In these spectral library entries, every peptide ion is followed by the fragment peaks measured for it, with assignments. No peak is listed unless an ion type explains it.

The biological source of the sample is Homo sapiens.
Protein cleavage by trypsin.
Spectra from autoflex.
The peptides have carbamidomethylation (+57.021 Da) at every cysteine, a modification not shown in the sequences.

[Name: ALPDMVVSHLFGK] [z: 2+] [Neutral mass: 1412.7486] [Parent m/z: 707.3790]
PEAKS
Masse 1230.637, Int. 25 [y11 13C]
Masse 1229.632, Int. 20 [y11]
Masse 1132.568, Int. 13 [y10]
Masse 1018.560, Int. 23 [y9 13C]
Masse 1017.563, Int. 19 [y9]
Masse 787.446, Int. 48 [y7]
Masse 688.376, Int. 15 [y6]
Masse 615.320, Int. 100 [y11++]
Masse 542.264, Int. 11 [internal-PDMVV]
Masse 509.279, Int. 15 [y9++]
Masse 464.289, Int. 11 [y4]
Masse 394.219, Int. 18 [y7++]
Masse 344.125, Int. 15 [internal-PDM]
How sure: 99%